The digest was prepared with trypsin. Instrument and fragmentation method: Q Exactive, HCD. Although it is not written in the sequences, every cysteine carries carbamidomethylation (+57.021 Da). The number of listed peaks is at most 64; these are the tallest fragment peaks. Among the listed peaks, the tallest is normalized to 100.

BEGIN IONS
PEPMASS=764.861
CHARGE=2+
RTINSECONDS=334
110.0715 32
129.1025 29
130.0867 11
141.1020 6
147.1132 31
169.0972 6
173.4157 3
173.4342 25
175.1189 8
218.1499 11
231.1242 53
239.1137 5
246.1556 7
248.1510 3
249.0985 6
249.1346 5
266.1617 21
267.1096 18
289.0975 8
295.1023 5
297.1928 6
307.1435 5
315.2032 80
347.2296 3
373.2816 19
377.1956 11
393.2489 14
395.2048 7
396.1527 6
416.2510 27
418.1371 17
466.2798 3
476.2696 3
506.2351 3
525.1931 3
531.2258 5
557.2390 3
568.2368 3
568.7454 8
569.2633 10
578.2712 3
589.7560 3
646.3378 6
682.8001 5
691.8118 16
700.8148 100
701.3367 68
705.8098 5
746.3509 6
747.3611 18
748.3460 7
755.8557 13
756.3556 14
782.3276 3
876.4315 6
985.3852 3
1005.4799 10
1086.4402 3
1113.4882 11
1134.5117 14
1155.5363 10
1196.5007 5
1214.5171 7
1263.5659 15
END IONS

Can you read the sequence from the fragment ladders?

The precursor sits at m/z 764.861 with charge 2+, so the neutral mass is 1527.707 Da.

Stepping through the y ions from the C-terminus, beginning from water plus a proton (19.018):
y1 147.1132: +128.0954 = K
y2 218.1499: +71.0367 = A
y3 315.2032: +97.0533 = P
y4 416.2510: +101.0478 = T
y6 646.3378: +230.0868 = possibly E + T (order not shown)
y8 876.4315: +230.0937 = possibly E + T, or M + V (order not shown)
y9 1005.4799: +129.0484 = E
y10 1134.5117: +129.0318 = E
y11 1263.5659: +129.0542 = E
MH+ - last y ion: 265.15 = possibly H + K (order not shown)

b series, N-terminal end first, starting from the mass of a proton (1.007):
b2 266.1617: +265.1544 = possibly H + K (order not shown)
b3 395.2048: +129.0431 = E
b(n) 782.3276: +387.1228 = a gap, left open
b(n) 1214.5171: +432.1895 = a gap, left open
Spacing between the final b ion and MH+ minus water: 296.19 = a gap, left open

Across the two ladders, b 782.3276 to the complement of y 876.4315: 129.04 = E
Across the two ladders, b 782.3276 to the complement of y 646.3378: 101.06 = T

Putting the steps together: (265.1544 Da)EEEET(230.0868 Da)TPAK. This is not a full sequence.

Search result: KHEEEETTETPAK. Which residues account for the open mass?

265.1544 Da is KH, whose residues add up to 265.154.
230.0868 Da is TE, whose residues add up to 230.090.
The whole peptide comes to 1527.705 Da, against 1527.707 measured.

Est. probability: 99%
Fragment annotation:
700.81 y12(2+)
315.20 y3
110.07 H immonium
147.11 y1
129.10 y1-18
416.25 y4
266.16 b2
267.11 internal-HE
691.81 b12(2+)
1263.57 y11
756.36 prec-17(2+)
1134.51 y10
755.86 prec-18(2+)
218.15 y2
377.20 b3-18
130.09 y1-17
1005.48 y9
395.20 b3
1214.52 b10
169.10 internal-PA
249.10 internal-HE-18
396.15 internal-HEE
646.34 y6
141.10 internal-PA-28
297.19 y3-18
876.43 y8
1196.50 b10-18
682.80 b12-18(2+)
249.13 b2-17
239.11 internal-HE-28
525.19 internal-HEEE
557.24 b9(2+)
506.24 b4-18
782.33 b6
248.15 b2-18